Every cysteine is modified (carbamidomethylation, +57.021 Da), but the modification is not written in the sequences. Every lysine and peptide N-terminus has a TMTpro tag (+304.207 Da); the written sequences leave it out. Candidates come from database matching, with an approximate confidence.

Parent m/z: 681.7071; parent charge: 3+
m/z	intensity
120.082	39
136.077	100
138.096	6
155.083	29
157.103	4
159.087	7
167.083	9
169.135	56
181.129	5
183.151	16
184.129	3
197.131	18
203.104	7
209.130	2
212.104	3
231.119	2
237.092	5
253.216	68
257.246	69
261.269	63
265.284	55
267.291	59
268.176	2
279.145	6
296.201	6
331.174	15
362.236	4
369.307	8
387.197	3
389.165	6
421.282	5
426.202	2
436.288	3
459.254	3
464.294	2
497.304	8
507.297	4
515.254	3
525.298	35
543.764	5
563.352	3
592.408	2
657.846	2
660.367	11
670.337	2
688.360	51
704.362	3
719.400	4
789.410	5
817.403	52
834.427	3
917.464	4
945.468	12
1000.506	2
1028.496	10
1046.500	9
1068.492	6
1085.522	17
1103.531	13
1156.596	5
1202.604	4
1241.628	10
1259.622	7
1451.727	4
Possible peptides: {"GYYEQTGVGPLPVVLF": "99%"}
Modifications: only the fixed ones; Monoisotopic mass: 2042.1049 Da; Precursor error: -2.7 ppm; Backbone bonds with an ion: 9 of 15; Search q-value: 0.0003; Precursor neutral mass: 2042.099 Da
Assignments: {"362.236": "b1", "525.298": "b2", "688.360": "b3", "817.403": "b4", "945.468": "b5", "1046.500": "b6", "1103.531": "b7", "1202.604": "b8", "1259.622": "b9", "1028.496": "b6-H2O", "1085.522": "b7-H2O", "497.304": "a2", "660.367": "a3", "789.410": "a4", "917.464": "a5", "120.082": "immonium F", "136.077": "immonium Y"}

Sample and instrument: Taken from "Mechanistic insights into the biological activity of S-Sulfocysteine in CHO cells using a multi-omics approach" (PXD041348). Species: Cricetulus griseus. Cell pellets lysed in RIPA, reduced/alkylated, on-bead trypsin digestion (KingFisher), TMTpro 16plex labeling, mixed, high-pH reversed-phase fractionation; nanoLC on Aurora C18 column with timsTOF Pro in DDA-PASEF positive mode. Recorded for this sample: run type: fraction series; strain: CHO-K1 GS; material: cells; extract: tryptic peptides, high pH reversed-phase fraction; fraction: fraction 3. Proteins were subjected to digestion with trypsin. Acquisition instrument: timsTOF Pro.